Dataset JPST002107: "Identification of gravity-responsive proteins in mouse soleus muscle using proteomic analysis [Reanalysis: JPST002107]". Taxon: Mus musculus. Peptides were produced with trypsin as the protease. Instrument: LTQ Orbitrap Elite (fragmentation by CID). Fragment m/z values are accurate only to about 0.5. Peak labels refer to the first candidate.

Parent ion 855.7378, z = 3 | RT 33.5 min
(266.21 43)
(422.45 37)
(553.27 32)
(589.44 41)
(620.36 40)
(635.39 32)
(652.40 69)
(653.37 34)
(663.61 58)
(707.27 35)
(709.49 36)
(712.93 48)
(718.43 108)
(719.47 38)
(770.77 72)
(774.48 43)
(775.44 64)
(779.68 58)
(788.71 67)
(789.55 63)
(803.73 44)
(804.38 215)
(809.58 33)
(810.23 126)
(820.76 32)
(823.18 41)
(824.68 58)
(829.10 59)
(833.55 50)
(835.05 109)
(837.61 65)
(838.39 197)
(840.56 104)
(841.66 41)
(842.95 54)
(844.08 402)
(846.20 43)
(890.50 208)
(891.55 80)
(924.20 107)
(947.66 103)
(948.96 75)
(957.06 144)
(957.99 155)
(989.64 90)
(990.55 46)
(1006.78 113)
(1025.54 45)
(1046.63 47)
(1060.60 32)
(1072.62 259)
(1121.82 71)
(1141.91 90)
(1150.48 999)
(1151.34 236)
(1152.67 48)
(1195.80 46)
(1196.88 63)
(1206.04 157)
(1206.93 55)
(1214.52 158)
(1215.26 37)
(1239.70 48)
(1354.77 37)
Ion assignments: [(1150.48, "y21++"), (1072.62, "y19++"), (890.50, "y8+"), (838.39, "b15++"), (1214.52, "y22++"), (810.23, "y22+++"), (835.05, "y14++"), (718.43, "y6+"), (840.56, "b8+"), (989.64, "y9+"), (891.55, "y8+ M+1"), (652.40, "b6+"), (833.55, "y7+"), (1152.67, "y10+"), (1239.70, "y11+"), (990.55, "y9+ M+1"), (1025.54, "b10+"), (266.21, "b2+"), (589.44, "y5+"), (841.66, "b8+ M+1"), (620.36, "y11++"), (719.47, "y6+ M+1"), (1354.77, "y12+"), (709.49, "b7+"), (653.37, "b6+ M+1"), (635.39, "b6-NH3+"), (553.27, "b5+")]
First choice: HQGVMVGMGQK(cm)DSYVGDEAQSKR
Certainty: likely
Observed mass: 2564.192 Da